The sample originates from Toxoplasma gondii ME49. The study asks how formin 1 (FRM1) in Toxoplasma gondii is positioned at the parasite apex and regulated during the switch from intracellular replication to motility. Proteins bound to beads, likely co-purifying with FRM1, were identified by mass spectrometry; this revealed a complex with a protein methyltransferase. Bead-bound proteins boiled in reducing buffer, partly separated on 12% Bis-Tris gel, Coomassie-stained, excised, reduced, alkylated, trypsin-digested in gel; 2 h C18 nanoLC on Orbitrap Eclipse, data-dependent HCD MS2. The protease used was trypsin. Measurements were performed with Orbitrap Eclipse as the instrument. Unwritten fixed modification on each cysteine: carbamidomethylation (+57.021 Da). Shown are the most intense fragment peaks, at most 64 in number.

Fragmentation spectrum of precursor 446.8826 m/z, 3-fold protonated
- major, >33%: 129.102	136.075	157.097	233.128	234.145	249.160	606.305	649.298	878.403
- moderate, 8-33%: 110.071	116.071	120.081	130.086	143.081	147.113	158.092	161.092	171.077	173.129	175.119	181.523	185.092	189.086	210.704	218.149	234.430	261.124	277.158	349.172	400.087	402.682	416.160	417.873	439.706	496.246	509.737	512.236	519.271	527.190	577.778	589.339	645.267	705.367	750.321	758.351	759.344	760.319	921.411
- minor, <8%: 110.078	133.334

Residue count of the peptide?
The peptide has 11 residues.

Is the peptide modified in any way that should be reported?
None to report.

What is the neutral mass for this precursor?
A neutral mass of 1337.626 Da follows from (m/z − 1.00728) × 3.

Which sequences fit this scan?
SPYLTQHYDSK (prob. 0.99)

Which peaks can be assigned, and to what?
110.071 is imm H, 129.102 is y1-H2O+, 130.086 is y1-NH3+, 136.075 is imm Y, 147.113 is y1+, 157.097 is a2+, 185.092 is b2+, 233.128 is internal PY-CO, 234.145 is y2+, 261.124 is internal PY, 349.172 is y3+, 416.160 is internal HYD, 417.873 is y10+++, 439.706 is y7++, 496.246 is y8++, 512.236 is y4+, 577.778 is y9++, 649.298 is y5+, 759.344 is y6-H2O+, 878.403 is y7+